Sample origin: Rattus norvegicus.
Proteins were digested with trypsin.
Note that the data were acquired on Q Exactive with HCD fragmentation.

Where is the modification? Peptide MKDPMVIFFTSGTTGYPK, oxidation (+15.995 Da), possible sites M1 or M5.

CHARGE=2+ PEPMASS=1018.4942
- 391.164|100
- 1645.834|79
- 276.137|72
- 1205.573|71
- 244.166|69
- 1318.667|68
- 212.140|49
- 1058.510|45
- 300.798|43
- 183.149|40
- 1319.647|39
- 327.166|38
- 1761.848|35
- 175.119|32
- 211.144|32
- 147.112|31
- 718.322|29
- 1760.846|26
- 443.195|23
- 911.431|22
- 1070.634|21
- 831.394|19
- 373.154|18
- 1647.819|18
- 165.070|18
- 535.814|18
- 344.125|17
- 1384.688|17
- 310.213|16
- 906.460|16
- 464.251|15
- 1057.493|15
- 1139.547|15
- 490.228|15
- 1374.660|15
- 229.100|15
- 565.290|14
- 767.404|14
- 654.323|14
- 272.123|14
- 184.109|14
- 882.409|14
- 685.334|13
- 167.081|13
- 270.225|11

M1 is the modified position, so the peptide reads M[Oxidation]KDPMVIFFTSGTTGYPK. What is seen for b2 at 276.137, b3 at 391.164 and y15 at 1645.834 fits M1 and does not fit M5.

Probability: 99%
Peak labels: b3 = 391.164, y15 = 1645.834, b2 = 276.137, y11 = 1205.573, y2 = 244.166, y12 = 1318.667, b2-CH4SO = 212.140, y10 = 1058.510, b3-CH4SO = 327.166, y16 iso1 = 1761.848, y1 = 147.112, b6 = 718.322, y16 = 1760.846, int(DPMV) = 443.195, y9 = 911.431, b3-H2O = 373.154, int(DPM) = 344.125, y4 = 464.251, int(PM) = 229.100, y5 = 565.290, b6-CH4SO = 654.323